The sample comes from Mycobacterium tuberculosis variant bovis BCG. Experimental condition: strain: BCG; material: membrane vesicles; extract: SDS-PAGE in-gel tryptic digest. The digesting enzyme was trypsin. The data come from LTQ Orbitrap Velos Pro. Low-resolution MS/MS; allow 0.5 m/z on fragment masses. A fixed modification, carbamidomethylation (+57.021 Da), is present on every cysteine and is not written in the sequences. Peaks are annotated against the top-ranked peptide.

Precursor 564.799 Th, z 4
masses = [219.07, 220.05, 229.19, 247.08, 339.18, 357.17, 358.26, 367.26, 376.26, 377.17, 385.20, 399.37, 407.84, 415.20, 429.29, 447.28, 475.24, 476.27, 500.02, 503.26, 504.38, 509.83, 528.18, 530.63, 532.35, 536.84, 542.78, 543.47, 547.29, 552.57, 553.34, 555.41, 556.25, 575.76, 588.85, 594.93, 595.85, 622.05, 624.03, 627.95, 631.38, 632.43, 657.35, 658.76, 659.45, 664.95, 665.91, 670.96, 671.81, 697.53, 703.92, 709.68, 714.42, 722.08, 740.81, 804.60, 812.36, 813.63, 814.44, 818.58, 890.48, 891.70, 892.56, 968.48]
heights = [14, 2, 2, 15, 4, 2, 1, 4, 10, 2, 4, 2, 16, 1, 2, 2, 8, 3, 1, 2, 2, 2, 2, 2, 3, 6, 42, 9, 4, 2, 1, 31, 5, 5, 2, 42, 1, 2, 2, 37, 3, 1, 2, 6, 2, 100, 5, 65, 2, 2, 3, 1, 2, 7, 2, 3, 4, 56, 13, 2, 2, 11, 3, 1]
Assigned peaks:
mz,ion
376.26,y3
814.44,y7
407.84,y7 2+
813.63,y14 2+
542.78,y14 3+
891.70,y16 2+
594.93,y16 3+
670.96,y18 3+
247.08,b2
475.24,b4
532.35,b5
631.38,b6
543.47,b10 2+
722.08,b13 2+
219.07,a2
447.28,a4
627.95,y17 3+ or b17 3+
377.17,y3 M+1
476.27,b4 M+1
632.43,b6 M+1
Putative peptide: FVEVGVPGYHIEDQRPGTKK
Probability: 99%
Formula: C102H158N28O30 | Monoisotopic mass: 2255.1699 Da | Share of listed intensity explained: 60% | Bonds covered: 7 of 19 | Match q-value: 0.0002 | Protein match: Putative isocitrate lyase subunit A (aceAa, O07718) | Organism: Mycobacterium tuberculosis